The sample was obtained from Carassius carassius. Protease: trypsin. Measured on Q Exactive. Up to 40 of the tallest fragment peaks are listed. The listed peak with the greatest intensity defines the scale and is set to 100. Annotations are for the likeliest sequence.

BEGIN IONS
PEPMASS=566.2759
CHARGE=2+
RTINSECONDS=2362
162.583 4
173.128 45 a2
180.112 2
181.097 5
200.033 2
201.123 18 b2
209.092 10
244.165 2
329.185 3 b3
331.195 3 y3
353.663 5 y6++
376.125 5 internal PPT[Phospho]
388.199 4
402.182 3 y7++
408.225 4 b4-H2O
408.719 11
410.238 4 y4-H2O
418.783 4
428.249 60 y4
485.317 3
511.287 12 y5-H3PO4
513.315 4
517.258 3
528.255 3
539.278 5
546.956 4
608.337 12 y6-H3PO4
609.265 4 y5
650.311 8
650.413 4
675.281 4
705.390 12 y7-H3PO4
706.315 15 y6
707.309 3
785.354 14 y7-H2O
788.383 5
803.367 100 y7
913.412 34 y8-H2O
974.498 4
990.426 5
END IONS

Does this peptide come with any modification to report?
Yes, the peptide carries phosphorylation on T6.

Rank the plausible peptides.
SIQPPT[Phospho]PPSK
Conf.: 0.99

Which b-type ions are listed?
b2 and b3.

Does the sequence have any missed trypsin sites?
None present.

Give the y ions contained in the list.
y3, y4, y5, y6 and y7.

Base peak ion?
That's y7 at m/z 803.367, in other words the last 7 residues (PPTPPSK), charge 1+.